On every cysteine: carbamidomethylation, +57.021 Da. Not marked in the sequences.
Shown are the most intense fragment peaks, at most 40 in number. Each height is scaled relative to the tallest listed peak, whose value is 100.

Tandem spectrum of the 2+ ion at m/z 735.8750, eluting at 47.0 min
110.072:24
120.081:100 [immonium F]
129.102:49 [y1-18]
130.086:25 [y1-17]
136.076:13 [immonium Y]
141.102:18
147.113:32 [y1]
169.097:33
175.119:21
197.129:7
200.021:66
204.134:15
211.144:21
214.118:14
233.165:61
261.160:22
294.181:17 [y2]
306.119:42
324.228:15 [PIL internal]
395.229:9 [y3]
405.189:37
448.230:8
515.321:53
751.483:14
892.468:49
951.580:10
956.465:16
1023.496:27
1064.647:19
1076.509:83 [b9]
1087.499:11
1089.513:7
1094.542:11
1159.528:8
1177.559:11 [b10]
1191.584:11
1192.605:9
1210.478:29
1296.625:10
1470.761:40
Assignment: CTGYRPILDTFK
Confidence: 90%
PTMs: only the fixed ones | Cleavages seen: 3 of 11 | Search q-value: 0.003 | Stretches of unproven order: C1-D9

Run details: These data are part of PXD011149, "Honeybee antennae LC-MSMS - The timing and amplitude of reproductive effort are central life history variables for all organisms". The sample was sourced from Apis mellifera. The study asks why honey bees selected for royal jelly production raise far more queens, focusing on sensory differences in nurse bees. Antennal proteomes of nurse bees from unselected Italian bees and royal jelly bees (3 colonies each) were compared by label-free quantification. Protein cleavage by trypsin. The spectra were recorded on Q Exactive.